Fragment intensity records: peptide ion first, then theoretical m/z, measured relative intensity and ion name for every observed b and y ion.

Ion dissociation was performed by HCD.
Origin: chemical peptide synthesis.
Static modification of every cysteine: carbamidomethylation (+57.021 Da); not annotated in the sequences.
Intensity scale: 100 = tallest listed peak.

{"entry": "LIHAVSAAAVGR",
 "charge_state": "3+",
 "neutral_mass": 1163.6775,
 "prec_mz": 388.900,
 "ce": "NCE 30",
 "mz": [402.246, 331.209, 232.140, 473.283, 435.271, 364.234, 175.119, 534.340, 621.372, 692.409, 763.446, 631.352, 544.320, 166.108, 201.627, 469.762, 834.483, 237.145, 346.708, 801.458],
 "y": [100, 80, 53, 48, 28, 25, 17, 16, 12, 12, 11, 9, 8, 3, 3, 2, 2, 1, 1, 1],
 "ann": ["y4", "y3", "y2", "y5", "b4", "b3", "y1", "b5", "b6", "b7", "b8", "y7", "y6", "y3++", "y4++", "y10++", "b9", "y5++", "b7++", "y9"]}

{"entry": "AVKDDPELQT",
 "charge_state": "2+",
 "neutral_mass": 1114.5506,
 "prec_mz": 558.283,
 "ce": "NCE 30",
 "mz": [755.357, 868.441, 529.262, 248.124, 120.066, 434.724, 945.452, 171.113, 378.182, 587.304, 626.314, 996.500, 414.235, 498.753, 361.208, 313.661, 299.208],
 "y": [100, 48, 37, 27, 25, 16, 16, 15, 15, 8, 6, 6, 5, 5, 4, 3, 2],
 "ann": ["b7", "b8", "b5", "y2", "y1", "b8++", "y8", "b2", "b7++", "y5", "b6", "b9", "b4", "b9++", "y3", "b6++", "b3"]}

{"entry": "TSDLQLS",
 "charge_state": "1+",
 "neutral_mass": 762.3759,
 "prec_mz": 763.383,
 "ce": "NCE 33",
 "mz": [304.114, 417.198, 545.257, 106.050, 189.087, 658.341, 347.193],
 "y": [100, 37, 19, 9, 8, 7, 6],
 "ann": ["b3", "b4", "b5", "y1", "b2", "b6", "y3"]}

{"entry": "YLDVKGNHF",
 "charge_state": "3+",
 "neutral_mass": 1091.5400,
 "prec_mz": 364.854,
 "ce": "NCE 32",
 "mz": [602.305, 474.210, 166.086, 303.145, 351.190, 301.656, 408.704, 816.400, 701.373, 277.155, 465.246, 417.188],
 "y": [100, 90, 80, 66, 43, 29, 23, 22, 21, 20, 14, 12],
 "ann": ["y5", "y4", "y1", "y2", "y6++", "y5++", "y7++", "y7", "y6", "b2", "y8++", "y3"]}

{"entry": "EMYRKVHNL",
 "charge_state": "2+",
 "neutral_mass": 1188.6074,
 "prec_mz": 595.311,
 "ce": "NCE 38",
 "mz": [472.742, 708.350, 807.418, 944.477, 383.204, 580.255, 261.090, 246.145, 529.764, 929.532],
 "y": [100, 74, 45, 38, 30, 25, 24, 21, 21, 19],
 "ann": ["b7++", "b5", "b6", "b7", "y3", "b4", "b2", "y2", "b8++", "y7"]}

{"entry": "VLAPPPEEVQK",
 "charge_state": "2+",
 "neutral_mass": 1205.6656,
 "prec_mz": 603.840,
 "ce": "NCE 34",
 "mz": [462.245, 826.430, 413.719, 213.160, 923.483, 729.378, 994.520, 284.197, 365.193, 147.113, 374.240, 503.282, 275.171, 497.764, 632.325],
 "y": [100, 85, 68, 57, 57, 37, 19, 11, 9, 5, 3, 3, 2, 2, 2],
 "ann": ["y8++", "y7", "y7++", "b2", "y8", "y6", "y9", "b3", "y6++", "y1", "y3", "y4", "y2", "y9++", "y5"]}

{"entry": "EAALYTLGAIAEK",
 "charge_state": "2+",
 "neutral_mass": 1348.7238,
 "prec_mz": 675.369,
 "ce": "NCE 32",
 "mz": [272.124, 802.467, 965.530, 588.335, 201.087, 347.193, 701.419, 460.277, 1078.614, 385.208, 531.314, 276.155, 1149.651, 147.113, 483.269, 548.271, 819.425, 649.319],
 "y": [100, 79, 78, 60, 54, 40, 35, 21, 18, 16, 12, 11, 11, 10, 2, 2, 2, 1],
 "ann": ["b3", "y8", "y9", "y6", "b2", "y3", "y7", "y4", "y10", "b4", "y5", "y2", "y11", "y1", "y9++", "b5", "b8", "b6"]}

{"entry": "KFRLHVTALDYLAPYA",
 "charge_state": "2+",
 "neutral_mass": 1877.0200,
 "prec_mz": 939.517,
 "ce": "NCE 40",
 "mz": [350.171, 253.118, 1181.679, 591.343, 477.288, 682.415, 432.272, 781.483, 533.830, 421.208, 672.875, 545.356, 953.568, 1066.652, 1344.742],
 "y": [100, 92, 80, 69, 35, 20, 16, 16, 12, 10, 10, 8, 8, 6, 6],
 "ann": ["y3", "y2", "b10", "b10++", "b8++", "b5", "b3", "b6", "b9++", "y4", "b11++", "b4", "b8", "b9", "b11"]}

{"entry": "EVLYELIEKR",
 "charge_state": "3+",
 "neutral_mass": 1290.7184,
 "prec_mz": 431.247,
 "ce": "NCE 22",
 "mz": [475.769, 532.311, 394.237, 329.716, 229.118, 545.341, 658.425, 303.214, 787.467, 432.257, 581.845, 273.174],
 "y": [100, 68, 28, 7, 5, 5, 5, 4, 4, 3, 2, 1],
 "ann": ["y7++", "y8++", "y6++", "y5++", "b2", "y4", "y5", "y2", "y6", "y3", "y9++", "y4++"]}

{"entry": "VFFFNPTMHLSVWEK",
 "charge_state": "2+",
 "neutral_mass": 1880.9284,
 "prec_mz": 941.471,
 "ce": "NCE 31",
 "mz": [247.144, 1227.619, 394.213, 898.478, 462.235, 614.313, 1341.662, 147.113, 648.335, 818.403, 761.419, 1130.566, 561.303, 671.335, 1488.730, 276.155, 1029.519],
 "y": [100, 82, 49, 34, 33, 28, 28, 21, 20, 18, 16, 15, 8, 8, 8, 7, 7],
 "ann": ["b2", "y10", "b3", "y7", "y3", "y10++", "y11", "y1", "y5", "y13++", "y6", "y9", "y4", "y11++", "y12", "y2", "y8"]}

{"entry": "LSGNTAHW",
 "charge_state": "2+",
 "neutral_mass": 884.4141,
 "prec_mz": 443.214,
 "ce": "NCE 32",
 "mz": [342.156, 772.337, 685.305, 201.123, 413.193, 343.156, 205.097, 514.241, 628.284],
 "y": [100, 82, 46, 24, 16, 15, 12, 8, 7],
 "ann": ["y2", "y7", "y6", "b2", "y3", "y6++", "y1", "y4", "y5"]}

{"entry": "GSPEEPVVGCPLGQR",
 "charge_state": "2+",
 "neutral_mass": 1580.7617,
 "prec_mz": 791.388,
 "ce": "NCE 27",
 "mz": [1082.578, 719.361, 787.388, 541.792, 500.199, 886.456, 570.336, 1211.620, 795.388, 371.156, 730.366, 360.199, 985.525, 696.320, 606.314, 1340.663, 175.119, 852.410, 1012.440, 242.114, 762.877],
 "y": [100, 64, 47, 23, 22, 20, 16, 10, 9, 6, 6, 5, 5, 4, 3, 3, 2, 2, 2, 1, 1],
 "ann": ["y10", "y13++", "y7", "y10++", "b5", "y8", "y5", "y11", "b8", "b4", "y6", "y3", "y9", "b7", "y11++", "y12", "y1", "b9", "b10", "b3", "y14++"]}

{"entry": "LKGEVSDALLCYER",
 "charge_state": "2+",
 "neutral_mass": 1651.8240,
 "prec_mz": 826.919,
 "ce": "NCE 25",
 "mz": [1411.652, 1126.520, 770.377, 242.186, 1225.588, 924.461, 527.319, 627.255, 729.378, 740.340, 1039.488, 913.499, 428.250, 853.424, 1026.583, 1354.631, 800.415, 175.119, 467.225, 614.351, 1186.614, 1478.720, 299.208],
 "y": [100, 59, 42, 30, 26, 25, 21, 16, 16, 16, 16, 13, 12, 12, 12, 8, 7, 6, 6, 6, 4, 4, 2],
 "ann": ["y12", "y9", "y13++", "b2", "y10", "y7", "b5", "y4", "b7", "y5", "y8", "b9", "b4", "y6", "b10", "y11", "b8", "y1", "y3", "b6", "b11", "b13", "b3"]}